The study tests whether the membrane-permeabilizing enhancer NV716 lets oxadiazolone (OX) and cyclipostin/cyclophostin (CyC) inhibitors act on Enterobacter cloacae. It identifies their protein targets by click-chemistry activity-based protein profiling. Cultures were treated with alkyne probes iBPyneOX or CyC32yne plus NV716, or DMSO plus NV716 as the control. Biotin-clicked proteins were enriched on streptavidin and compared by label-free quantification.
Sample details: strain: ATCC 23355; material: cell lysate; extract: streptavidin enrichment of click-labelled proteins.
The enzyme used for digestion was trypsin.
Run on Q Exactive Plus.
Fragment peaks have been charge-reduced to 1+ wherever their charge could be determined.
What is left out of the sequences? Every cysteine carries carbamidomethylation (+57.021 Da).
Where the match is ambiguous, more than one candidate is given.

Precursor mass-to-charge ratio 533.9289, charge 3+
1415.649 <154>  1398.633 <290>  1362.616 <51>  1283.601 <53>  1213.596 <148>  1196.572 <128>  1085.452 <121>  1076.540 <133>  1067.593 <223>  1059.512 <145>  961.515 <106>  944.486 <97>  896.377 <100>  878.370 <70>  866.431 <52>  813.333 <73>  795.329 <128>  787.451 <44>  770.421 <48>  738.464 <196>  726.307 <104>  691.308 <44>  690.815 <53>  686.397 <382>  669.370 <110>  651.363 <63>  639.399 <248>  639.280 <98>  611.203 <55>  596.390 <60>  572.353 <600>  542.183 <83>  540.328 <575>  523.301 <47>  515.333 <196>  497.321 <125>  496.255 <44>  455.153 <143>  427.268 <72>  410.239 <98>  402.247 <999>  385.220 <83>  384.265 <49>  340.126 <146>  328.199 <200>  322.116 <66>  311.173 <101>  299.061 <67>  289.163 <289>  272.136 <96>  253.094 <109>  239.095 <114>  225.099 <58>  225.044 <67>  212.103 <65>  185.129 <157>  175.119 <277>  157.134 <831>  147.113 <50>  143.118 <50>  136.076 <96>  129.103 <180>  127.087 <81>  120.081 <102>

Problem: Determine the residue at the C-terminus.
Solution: R, arginine.

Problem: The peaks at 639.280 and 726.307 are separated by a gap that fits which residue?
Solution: The match is serine (S): gap 87.027, residue mass 87.032.

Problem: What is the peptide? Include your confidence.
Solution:
* AIDSHDSSTNGLINR (confidence 99%)

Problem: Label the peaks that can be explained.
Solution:
157.134,a2
175.119,y1
185.129,b2
225.099,int SH
253.094,int HD
272.136,y2-NH3
289.163,y2
322.116,int DSH-H2O
340.126,int DSH
385.220,y3-NH3
402.247,y3
455.153,int DSHD
497.321,y4-H2O
515.333,y4
572.353,y5
639.280,b6
669.370,y6-NH3
686.397,y6
726.307,b7
770.421,y7-NH3
787.451,y7
795.329,b8-H2O
813.333,b8
896.377,b9-H2O
944.486,y9-NH3
961.515,y9
1059.512,y10-NH3
1076.540,y10
1085.452,b11
1196.572,y11-NH3
1213.596,y11
1283.601,y12-NH3
1398.633,y13-NH3
1415.649,y13

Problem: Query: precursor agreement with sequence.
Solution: Calculated m/z 533.9289 implies an error of 0.0 ppm.

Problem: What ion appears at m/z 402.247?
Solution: At m/z 402.247: y3, corresponding to the last 3 residues (INR), charge 1+.

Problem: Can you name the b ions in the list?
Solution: b2, b6, b7, b8 and b11.